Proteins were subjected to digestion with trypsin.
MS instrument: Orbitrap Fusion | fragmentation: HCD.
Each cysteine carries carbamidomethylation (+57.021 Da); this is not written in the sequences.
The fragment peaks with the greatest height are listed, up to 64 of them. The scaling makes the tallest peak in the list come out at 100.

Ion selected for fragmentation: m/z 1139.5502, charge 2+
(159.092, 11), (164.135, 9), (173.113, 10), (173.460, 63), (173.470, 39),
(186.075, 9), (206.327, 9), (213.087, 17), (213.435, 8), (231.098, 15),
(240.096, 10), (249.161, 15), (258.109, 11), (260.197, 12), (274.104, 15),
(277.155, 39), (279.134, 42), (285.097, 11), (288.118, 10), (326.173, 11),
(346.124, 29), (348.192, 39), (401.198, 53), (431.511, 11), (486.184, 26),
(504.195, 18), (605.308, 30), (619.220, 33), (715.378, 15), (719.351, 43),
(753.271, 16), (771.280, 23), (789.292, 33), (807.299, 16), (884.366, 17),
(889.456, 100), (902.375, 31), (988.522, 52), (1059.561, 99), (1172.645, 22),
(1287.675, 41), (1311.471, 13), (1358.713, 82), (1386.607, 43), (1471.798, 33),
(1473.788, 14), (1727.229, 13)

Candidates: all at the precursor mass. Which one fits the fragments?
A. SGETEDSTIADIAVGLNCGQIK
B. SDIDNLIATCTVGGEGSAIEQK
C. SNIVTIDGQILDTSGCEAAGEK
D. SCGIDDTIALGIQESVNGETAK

A (SGETEDSTIADIAVGLNCGQIK). Matched b and y ions per candidate: 14 for A, 0 for B, 0 for C and 0 for D.

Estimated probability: 99%
Fragment matches: y8 = 889.46 | y10 = 1059.56 | y13 = 1358.71 | y9 = 988.52 | y6 = 719.35 | y12 = 1287.68 | b6 = 619.22 | y14 = 1471.80 | b8-H2O = 789.29 | b9-H2O = 902.38 | y5 = 605.31 | int(TED) = 346.12 | b5-H2O = 486.18 | y11 = 1172.65 | b5 = 504.20 | int(ET-H2O) = 213.09 | b8 = 807.30 | int(ET) = 231.10 | b3 = 274.10 | y2 = 260.20 | int(GET) = 288.12